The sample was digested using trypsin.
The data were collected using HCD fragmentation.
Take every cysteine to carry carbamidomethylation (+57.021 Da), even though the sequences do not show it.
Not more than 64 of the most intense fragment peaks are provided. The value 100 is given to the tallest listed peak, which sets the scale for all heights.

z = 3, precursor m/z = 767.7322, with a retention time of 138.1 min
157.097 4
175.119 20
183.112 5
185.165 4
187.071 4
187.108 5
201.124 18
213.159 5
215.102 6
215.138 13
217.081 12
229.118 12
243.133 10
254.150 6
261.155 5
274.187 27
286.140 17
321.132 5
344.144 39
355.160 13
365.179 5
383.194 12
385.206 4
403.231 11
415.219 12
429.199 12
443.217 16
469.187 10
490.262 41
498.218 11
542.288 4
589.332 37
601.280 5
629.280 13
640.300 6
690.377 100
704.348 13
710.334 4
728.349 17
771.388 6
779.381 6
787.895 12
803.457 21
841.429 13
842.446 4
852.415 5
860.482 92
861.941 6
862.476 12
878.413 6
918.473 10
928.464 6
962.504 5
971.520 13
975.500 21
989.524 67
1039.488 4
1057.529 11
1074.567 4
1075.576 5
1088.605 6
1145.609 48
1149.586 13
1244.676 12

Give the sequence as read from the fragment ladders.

Converting the precursor at m/z 767.7322 (3+) to neutral mass gives 2300.175 Da.

Reading the y ions from the C-terminus, with water plus a proton (19.018) as the start:
y1 175.119: +156.101 = R
y2 274.187: +99.068 = V
y3 403.231: +129.044 = E
y4 490.262: +87.031 = S
y5 589.332: +99.070 = V
y6 690.377: +101.045 = T
y7 803.457: +113.080 = L/I
y8 860.482: +57.025 = G
y9 989.524: +129.042 = E
y10 1088.605: +99.081 = V
y11 1145.609: +57.004 = G
y12 1244.676: +99.067 = V
Between the last y ion and the whole peptide (MH+): 1056.51 = a gap, left open

Here is the b series, read from the N-terminus and starting from a proton (1.007):
b2 229.118: +228.111 = a gap that could be D + L/I, or E + V, or M + P
b3 344.144: +115.026 = D
b4 443.217: +99.073 = V
b5 542.288: +99.071 = V
b? 728.349: +186.061 = a gap that could be W, or A + D, or E + G
b? 841.429: +113.080 = L/I
b? 928.464: +87.035 = S

Across the two ladders, b 928.464 to the complement of y 1244.676: 129.05 = E

Reading, N- to C-terminus: <228.111>DVV<186.061>LSEVGVEGLTVSEVR (unresolved stretches are given as masses). Each L may be isoleucine.

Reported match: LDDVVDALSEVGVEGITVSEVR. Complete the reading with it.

LD accounts for the 228.111 gap (calc. 228.111).
DA accounts for the 186.061 gap (calc. 186.064).
Its calculated mass is 2300.175 Da, and the precursor gives 2300.175.

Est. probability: 99%
Annotation:
ion	m/z
y(1)	175.119
y(2)	274.187
y(3)	403.231
y(4)	490.262
y(5)	589.332
y(6)	690.377
y(7)	803.457
y(8)	860.482
y(9)	989.524
y(10)	1088.605
y(11)	1145.609
y(12)	1244.676
b(2)	229.118
b(3)	344.144
b(4)	443.217
b(5)	542.288
b(7)	728.349
b(8)	841.429
b(9)	928.464
y(9)-H2O	971.520
b(7)-H2O	710.334
b(10)-H2O	1039.488
a(2)	201.124
a(4)	415.219
int. VG	157.097
int. DA	187.071
int. VS	187.108
int. DV	215.102
int. IT	215.138
int. SE	217.081
int. VDA	286.140
int. VVDA	385.206
int. DDVV	429.199